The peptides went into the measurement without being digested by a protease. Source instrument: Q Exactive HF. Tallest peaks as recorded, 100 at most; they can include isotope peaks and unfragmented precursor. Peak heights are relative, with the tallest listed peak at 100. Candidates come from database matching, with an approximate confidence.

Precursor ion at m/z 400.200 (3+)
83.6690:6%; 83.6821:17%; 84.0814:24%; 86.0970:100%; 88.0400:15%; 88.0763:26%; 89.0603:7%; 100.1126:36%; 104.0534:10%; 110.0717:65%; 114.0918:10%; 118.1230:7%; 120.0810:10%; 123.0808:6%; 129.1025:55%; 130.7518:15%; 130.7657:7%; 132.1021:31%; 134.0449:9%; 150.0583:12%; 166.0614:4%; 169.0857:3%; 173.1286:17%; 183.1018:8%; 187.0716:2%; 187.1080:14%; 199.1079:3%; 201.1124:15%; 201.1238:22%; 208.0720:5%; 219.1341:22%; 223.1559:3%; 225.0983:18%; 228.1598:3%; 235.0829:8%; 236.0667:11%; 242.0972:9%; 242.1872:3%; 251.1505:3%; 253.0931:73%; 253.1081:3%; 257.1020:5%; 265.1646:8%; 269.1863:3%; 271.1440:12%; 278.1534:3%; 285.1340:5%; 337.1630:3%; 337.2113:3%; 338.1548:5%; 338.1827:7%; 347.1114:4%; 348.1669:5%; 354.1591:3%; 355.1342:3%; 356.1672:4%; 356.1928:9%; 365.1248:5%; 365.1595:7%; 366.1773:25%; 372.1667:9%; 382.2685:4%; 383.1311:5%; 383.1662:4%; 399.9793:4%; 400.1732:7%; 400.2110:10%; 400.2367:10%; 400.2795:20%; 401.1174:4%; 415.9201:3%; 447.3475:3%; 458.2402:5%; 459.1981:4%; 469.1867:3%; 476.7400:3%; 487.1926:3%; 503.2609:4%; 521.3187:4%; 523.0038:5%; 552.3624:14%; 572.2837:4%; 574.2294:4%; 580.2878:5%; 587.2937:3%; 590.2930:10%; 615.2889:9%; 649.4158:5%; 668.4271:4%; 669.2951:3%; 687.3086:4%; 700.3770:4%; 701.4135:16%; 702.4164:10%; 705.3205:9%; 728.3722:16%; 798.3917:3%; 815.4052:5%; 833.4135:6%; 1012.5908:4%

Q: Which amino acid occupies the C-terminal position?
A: Leucine or isoleucine, symbol L/I.

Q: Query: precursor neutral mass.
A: 1197.578 Da, obtained as 3 × (m/z − 1.00728).

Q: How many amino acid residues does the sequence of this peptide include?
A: 10 amino acid residues.

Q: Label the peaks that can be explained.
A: y_1 +L = 132.1021, y_2 +S = 219.1341, y_3 +H = 356.1928, y_4 +F = 503.2609, y_5 +S = 590.2930, y_6 +D = 705.3205, y_7 +K = 833.4135, b_2 +DH = 253.0931, b_3 +I = 366.1773, y_1-H2O = 114.0918, y_2-H2O = 201.1238, y_5-H2O = 572.2837, y_6-H2O = 687.3086, y_7-H2O = 815.4052, b_2-H2O = 235.0829, b_3-H2O = 348.1669, a_1 = 88.0400, a_2 = 225.0983, a_3 = 338.1827, int(HI-CO) = 223.1559, int(IK) = 242.1872, int(HI) = 251.1505, int(FH) = 285.1340, int(SFH-H2O) = 354.1591, int(SFH) = 372.1667, int(SFHS) = 459.1981, int(DSFH) = 487.1926, imm. K-NH3 = 84.0814, imm. L/I = 86.0970, imm. H = 110.0717, imm. F = 120.0810

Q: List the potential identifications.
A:
  DHIKDSFHSL, 99%

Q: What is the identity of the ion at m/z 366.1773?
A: The annotation at m/z 366.1773 is b_3, which stands for the first 3 residues (DHI), charge 1+.

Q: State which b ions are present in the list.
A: b2 and b3.

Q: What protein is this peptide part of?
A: Protein max (MAX, P61244), residues 37 to 46.